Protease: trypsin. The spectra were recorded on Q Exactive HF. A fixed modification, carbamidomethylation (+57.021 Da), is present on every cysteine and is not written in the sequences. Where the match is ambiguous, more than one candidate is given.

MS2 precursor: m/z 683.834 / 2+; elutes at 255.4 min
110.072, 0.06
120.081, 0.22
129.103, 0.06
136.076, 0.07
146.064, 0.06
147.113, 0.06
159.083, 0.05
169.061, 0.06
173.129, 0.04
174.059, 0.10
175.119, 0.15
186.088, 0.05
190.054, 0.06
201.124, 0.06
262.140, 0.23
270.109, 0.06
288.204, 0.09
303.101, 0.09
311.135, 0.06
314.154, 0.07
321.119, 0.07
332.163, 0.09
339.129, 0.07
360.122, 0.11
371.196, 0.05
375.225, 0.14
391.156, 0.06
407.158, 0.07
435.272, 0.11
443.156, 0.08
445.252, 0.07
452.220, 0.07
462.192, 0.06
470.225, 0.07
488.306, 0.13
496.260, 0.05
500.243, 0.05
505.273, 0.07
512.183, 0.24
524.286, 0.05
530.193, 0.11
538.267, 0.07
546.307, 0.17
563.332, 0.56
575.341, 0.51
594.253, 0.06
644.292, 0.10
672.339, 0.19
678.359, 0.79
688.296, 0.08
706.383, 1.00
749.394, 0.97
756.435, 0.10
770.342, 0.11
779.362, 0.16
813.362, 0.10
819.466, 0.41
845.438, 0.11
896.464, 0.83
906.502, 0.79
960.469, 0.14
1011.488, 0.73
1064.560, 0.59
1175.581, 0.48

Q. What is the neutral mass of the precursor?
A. Using (m/z − 1.00728) × 2, the mass is 1365.653 Da.

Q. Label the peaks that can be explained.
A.
129.103 y1-18
146.064 a1
147.113 y1
174.059 b1
262.140 y2
303.101 b2
314.154 SLM-18 internal
332.163 SLM internal
360.122 b3
375.225 y3
443.156 b4-18
445.252 LMSL internal
488.306 y4
530.193 b5-18
575.341 y5
706.383 y6
819.466 y7
906.502 y8
1064.560 y10

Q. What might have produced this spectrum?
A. [Acetyl]-MEGTSLMSLIDK (confident, 99%)

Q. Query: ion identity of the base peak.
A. Ion: y6. m/z: 706.383. Corresponds to the last 6 residues (MSLIDK), charge 1+.

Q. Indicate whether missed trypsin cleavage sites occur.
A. None.

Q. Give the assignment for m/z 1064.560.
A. The ion observed at m/z 1064.560 is y10. It represents the last 10 residues (GTSLMSLIDK), charge 1+.